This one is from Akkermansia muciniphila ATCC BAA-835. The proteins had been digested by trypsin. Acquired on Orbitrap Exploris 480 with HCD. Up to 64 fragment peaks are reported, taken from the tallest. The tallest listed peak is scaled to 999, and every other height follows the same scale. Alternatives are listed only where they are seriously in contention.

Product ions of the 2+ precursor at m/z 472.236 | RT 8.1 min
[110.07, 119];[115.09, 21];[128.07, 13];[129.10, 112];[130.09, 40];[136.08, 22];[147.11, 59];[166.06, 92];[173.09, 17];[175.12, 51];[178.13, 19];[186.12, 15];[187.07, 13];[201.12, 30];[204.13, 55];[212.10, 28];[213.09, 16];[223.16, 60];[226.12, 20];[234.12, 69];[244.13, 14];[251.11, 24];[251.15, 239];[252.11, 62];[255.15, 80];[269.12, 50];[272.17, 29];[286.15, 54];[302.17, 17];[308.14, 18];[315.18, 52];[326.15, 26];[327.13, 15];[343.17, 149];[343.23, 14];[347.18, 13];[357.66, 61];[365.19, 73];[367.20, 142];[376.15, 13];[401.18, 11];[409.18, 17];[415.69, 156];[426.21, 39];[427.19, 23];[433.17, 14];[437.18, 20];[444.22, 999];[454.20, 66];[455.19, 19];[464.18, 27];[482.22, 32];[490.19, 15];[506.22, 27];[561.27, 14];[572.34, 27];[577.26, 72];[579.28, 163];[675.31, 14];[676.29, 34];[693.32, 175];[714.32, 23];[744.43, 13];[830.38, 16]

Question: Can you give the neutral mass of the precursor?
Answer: The neutral mass is 942.457 Da, from (m/z − 1.00728) × 2.

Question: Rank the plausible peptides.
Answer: LHNPDYGK (prob. 0.99)

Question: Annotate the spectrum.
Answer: 147.11 is y1 +K, 204.13 is y2 +G, 367.20 is y3 +Y, 482.22 is y4 +D, 579.28 is y5 +P, 693.32 is y6 +N, 830.38 is y7 +H, 415.69 is y7++, 251.15 is b2 +LH, 365.19 is b3 +N, 129.10 is y1-H2O, 130.09 is y1-NH3, 186.12 is y2-H2O, 561.27 is y5-H2O, 675.31 is y6-H2O, 676.29 is y6-NH3, 347.18 is b3-H2O, 223.16 is a2, 327.13 is internal NPD, 376.15 is internal PDY, 433.17 is internal PDYG, 490.19 is internal NPDY, 110.07 is immonium H, 136.08 is immonium Y